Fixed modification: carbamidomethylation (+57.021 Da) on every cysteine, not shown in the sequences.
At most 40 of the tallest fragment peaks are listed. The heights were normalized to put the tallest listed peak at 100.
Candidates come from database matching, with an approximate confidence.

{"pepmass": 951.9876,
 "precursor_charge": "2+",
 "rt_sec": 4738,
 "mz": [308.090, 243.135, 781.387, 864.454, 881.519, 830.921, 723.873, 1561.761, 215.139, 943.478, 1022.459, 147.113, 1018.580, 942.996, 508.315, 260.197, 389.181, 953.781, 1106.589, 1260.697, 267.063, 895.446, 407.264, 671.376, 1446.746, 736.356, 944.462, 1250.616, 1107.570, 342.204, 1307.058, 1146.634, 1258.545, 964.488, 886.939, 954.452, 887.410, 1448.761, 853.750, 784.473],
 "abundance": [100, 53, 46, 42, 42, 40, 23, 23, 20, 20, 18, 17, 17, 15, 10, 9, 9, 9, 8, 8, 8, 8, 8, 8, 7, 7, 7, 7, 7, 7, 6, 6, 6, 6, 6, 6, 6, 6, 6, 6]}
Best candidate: IEVN[Deamidated]GENQHPLYTFLK (99%)
PTMs: deamidation on N4; Monoisotopic mass: 1901.9523 Da; Intensity explained: 59%; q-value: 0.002
Explained peaks: 147.113 y1 +K, 260.197 y2 +L, 407.264 y3 +F, 508.315 y4 +T, 671.376 y5 +Y, 784.473 y6 +L, 881.519 y7 +P, 1018.580 y8 +H, 1146.634 y9 +Q, 1446.746 y12 +GEN, 723.873 y12(2+), 1561.761 y13 +N[Deamidated], 781.387 y13(2+), 830.921 y14(2+) +V, 895.446 y15(2+) +E, 243.135 b2 +IE, 342.204 b3 +V, 1022.459 b9, 886.939 y15-NH3(2+), 215.139 a2, 943.478 prec-NH3(2+)

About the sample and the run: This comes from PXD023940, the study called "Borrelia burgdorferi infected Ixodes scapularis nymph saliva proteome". Digestion of the proteins employed trypsin. Which instrument? Q Exactive.